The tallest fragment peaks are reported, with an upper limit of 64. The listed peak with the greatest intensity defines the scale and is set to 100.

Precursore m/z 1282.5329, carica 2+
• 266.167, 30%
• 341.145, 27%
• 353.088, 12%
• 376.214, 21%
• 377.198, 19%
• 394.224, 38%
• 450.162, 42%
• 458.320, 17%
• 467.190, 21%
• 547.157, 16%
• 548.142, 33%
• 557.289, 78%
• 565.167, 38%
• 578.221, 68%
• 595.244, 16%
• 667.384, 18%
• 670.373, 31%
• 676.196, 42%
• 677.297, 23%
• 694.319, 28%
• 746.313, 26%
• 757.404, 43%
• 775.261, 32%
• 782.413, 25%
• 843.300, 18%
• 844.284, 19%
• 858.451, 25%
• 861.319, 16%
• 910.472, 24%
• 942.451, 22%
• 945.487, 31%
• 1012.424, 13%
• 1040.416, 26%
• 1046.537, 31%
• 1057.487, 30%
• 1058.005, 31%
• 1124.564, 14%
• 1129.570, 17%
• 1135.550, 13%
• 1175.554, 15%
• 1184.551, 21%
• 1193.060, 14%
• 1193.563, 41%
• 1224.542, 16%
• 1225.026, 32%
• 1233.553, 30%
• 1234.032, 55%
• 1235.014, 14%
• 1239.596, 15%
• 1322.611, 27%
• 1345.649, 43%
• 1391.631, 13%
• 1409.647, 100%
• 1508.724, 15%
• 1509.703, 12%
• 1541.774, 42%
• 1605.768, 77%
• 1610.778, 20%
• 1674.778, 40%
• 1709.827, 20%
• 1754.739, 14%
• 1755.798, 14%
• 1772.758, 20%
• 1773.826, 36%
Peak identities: y2+ +DK[+4.0251] 266.17, y3+ +Q 394.22, y4+ +Y 557.29, y5+ +L 670.37, y6+ +S 757.40, y7+ +T 858.45, y8+ +S 945.49, y9+ +T 1046.54, y10+ +M[+15.9949] 1193.56, y11+ +E 1322.61, y12+ +S 1409.65, y13+ +V 1508.72, y14+ +P 1605.77, y15+ +S[+79.9663] 1772.76, b3+ +QGS[+79.9663] 353.09, b5+ +PD 565.17, y3-H2O+ 376.21, y3-NH3+ 377.20, y10-CH4SO+ 1129.57, y10-H2O+ 1175.55, y12-CH4SO+ 1345.65, y12-H2O+ 1391.63, y14-CH4SO+ 1541.77, y15-H3PO4+ 1674.78, y15-H2O+ 1754.74, b5-H3PO4+ 467.19, b5-H2O+ 547.16, b5-NH3+ 548.14, b6-H3PO4+ 595.24, b6-NH3+ 676.20, b7-H3PO4+ 694.32, b7-NH3+ 775.26, b8-H3PO4+ 861.32, prec-H3PO4++ 1233.55, int PDQ 341.15
Top candidate: QGS[+79.9663]PDQVS[+79.9663]PVSEM[+15.9949]TSTSLYQDK[+4.0251]
Confidence: 0.99
Modifications: phosphorylation on S3, phosphorylation on S8, oxidation on M13 and a SILAC label on K22
Molecular formula: C99H156[2H]4N26O47P2S
Theoretical neutral mass: 2563.0376 Da
Explained intensity: 62%
Bond coverage: 16 of 21
Source protein: Microtubule-associated protein 1B (MAP1B, P46821)
Position in protein: 1436-1457
Order not fixed by the main ion series: Q1-S3, P4-D5, Q6-V7, D21-K22

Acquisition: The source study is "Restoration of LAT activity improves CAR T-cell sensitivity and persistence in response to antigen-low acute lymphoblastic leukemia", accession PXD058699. The sample analysed here came from Homo sapiens. Sample conditions: strain: Jurkat (CD22BBz CAR clone) co-incubated with NALM6; material: cells; time: 15 min co-incubation; extract: phosphopeptides (TiO2 and Fe-NTA enrichment); fraction: high pH fraction 11. Digest: trypsin. Fragment spectra were generated by HCD and measured on Q Exactive HF-X.